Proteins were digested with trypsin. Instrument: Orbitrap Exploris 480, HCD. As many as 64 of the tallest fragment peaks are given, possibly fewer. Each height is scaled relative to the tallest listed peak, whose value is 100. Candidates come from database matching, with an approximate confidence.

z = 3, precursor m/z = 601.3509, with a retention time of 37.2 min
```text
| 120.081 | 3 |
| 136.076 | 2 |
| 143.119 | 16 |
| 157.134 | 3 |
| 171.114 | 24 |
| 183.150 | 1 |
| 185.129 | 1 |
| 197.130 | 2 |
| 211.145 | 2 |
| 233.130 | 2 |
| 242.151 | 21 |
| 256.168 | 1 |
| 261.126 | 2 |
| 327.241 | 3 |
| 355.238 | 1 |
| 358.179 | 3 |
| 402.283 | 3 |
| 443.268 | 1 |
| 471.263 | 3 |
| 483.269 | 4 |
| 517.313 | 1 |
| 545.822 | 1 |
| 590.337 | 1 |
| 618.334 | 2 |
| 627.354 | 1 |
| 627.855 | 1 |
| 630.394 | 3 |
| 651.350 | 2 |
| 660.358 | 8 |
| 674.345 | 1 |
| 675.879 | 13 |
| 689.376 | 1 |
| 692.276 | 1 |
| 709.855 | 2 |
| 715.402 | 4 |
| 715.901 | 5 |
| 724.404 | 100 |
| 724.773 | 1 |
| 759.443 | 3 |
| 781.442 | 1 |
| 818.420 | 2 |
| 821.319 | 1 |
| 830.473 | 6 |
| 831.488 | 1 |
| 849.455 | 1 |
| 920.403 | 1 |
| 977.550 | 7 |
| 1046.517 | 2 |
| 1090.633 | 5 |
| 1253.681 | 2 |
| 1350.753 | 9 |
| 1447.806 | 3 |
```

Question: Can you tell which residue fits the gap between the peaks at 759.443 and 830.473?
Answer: The two peaks differ by 71.030; this matches alanine (A), residue mass 71.037.

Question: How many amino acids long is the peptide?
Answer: It has 16 residues.

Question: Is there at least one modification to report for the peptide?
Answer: No, there is none to report.

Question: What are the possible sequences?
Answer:
- VAALPPYLFAEIDRVK: very strong

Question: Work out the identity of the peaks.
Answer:
| m/z | ion |
|---|---|
| 120.081 | imm(F) |
| 136.076 | imm(Y) |
| 143.119 | a2 |
| 157.134 | internal-AL-CO |
| 171.114 | b2 |
| 183.150 | internal-LP-CO |
| 185.129 | internal-AL |
| 211.145 | internal-LP |
| 233.130 | internal-PY-CO |
| 242.151 | b3 |
| 256.168 | internal-AAL |
| 261.126 | internal-PY |
| 327.241 | a4 |
| 355.238 | b4 |
| 358.179 | internal-PPY |
| 402.283 | y3 |
| 471.263 | internal-LPPY |
| 517.313 | y4 |
| 545.822 | y9^2+ |
| 618.334 | internal-PPYLF |
| 627.354 | y10^2+ |
| 627.855 | y10^2+ isotope |
| 630.394 | y5 |
| 675.879 | y11^2+ |
| 715.402 | y12-H2O^2+ |
| 715.901 | y12-NH3^2+ |
| 724.404 | y12^2+ |
| 759.443 | y6 |
| 830.473 | y7 |
| 977.550 | y8 |
| 1090.633 | y9 |
| 1350.753 | y11 |
| 1447.806 | y12 |

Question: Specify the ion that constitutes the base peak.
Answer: Peak m/z 724.404 -> y12^2+: the last 12 residues (PPYLFAEIDRVK), charge 2+.

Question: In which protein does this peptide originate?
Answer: Aminotransferase (C3Y92_10570, A0A4V0YQV7, Solidesulfovibrio carbinolicus), residues 10 to 25.

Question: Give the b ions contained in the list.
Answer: b2, b3 and b4.

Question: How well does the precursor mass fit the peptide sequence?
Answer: Error +9.5 ppm vs. calculated m/z 601.3452.